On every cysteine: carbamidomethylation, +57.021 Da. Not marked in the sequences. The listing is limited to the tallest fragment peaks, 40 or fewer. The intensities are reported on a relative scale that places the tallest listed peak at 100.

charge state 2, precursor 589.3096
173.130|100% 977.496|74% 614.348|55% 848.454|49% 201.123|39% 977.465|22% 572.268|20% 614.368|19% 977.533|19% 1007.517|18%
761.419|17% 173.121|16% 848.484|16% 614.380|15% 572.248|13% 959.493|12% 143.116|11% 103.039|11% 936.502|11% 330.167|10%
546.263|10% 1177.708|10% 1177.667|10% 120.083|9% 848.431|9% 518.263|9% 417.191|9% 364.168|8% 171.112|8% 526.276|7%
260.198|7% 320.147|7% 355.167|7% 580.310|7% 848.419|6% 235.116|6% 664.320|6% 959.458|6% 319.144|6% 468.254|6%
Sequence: SIESFPQELK
Est. probability: 99%
Other contenders: none
PTMs: none; Calculated mass: 1176.6027 Da; Bond coverage: 5 of 9; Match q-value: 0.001; From protein: Peptidase M60 domain-containing protein (X801_06948, A0A1S8WRW9); Location: 561-570; Species: Opisthorchis viverrini; Measured neutral mass: 1176.605 Da
Fragment assignments: 260.198 is y2, 614.348 is y5, 761.419 is y6, 848.454 is y7, 977.496 is y8, 201.123 is b2, 330.167 is b3, 417.191 is b4, 959.493 is y8-H2O, 546.263 is b5-H2O, 173.130 is a2, 580.310 is prec-H2O++, 120.083 is Imm-F

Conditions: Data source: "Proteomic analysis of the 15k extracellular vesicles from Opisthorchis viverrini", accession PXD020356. The sample is from Opisthorchis viverrini. The digestion used trypsin. Mass spectrometer: TripleTOF 6600.